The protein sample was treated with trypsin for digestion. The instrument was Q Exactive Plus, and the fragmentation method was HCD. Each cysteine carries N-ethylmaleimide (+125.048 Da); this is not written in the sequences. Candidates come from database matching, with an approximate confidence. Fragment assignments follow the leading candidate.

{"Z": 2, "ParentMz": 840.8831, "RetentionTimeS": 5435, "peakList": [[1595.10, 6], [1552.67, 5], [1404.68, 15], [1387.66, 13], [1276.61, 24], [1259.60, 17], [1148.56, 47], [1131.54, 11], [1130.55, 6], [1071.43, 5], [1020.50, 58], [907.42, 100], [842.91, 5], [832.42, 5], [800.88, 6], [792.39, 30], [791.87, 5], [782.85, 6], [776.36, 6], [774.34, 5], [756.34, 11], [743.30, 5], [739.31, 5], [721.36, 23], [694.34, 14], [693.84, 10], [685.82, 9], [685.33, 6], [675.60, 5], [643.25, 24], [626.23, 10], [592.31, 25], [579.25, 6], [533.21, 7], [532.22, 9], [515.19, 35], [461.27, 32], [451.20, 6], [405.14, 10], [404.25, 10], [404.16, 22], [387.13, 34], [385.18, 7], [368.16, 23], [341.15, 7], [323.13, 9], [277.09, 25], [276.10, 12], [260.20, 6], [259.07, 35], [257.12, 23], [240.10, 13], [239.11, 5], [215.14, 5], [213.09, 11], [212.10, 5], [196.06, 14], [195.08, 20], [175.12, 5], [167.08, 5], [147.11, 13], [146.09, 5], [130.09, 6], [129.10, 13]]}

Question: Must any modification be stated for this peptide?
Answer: Yes, namely oxidation on M2.

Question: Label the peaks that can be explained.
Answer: 147.11 [y1 +K], 260.20 [y2 +I], 404.25 [y4 +GS], 461.27 [y5 +G], 592.31 [y6 +M], 721.36 [y7 +E], 792.39 [y8 +A], 907.42 [y9 +D], 1020.50 [y10 +I], 1148.56 [y11 +Q], 1276.61 [y12 +Q], 1404.68 [y13 +Q], 776.36 [y14(2+) +M(ox)], 277.09 [b2 +EM(ox)], 405.14 [b3 +Q], 533.21 [b4 +Q], 774.34 [b6 +QI], 129.10 [y1-H2O], 130.09 [y1-NH3], 1130.55 [y11-H2O], 1131.54 [y11-NH3], 1259.60 [y12-NH3], 1387.66 [y13-NH3], 693.84 [y13-H2O(2+)], 213.09 [b2-CH4SO], 259.07 [b2-H2O], 341.15 [b3-CH4SO], 387.13 [b3-H2O], 515.19 [b4-H2O], 643.25 [b5-H2O], 756.34 [b6-H2O], 1071.43 [b9-H2O], 257.12 [int(QQ)], 276.10 [int(M(ox)Q)], 385.18 [int(QQQ)], 404.16 [int(M(ox)QQ)], 532.22 [int(M(ox)QQQ)], 694.34 [y13-H2O(2+) M+1]

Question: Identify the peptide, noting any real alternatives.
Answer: EM(ox)QQQIDAEMGGSIK (0.99)

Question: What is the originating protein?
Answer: LD32453p (Q4QQB8), residues 294 to 308; the same sequence is also encoded elsewhere (other genes: 1).

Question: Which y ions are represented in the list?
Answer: y1, y2, y4, y5, y6, y7, y8, y9, y10, y11, y12, y13 and y14.

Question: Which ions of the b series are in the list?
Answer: b2, b3, b4 and b6.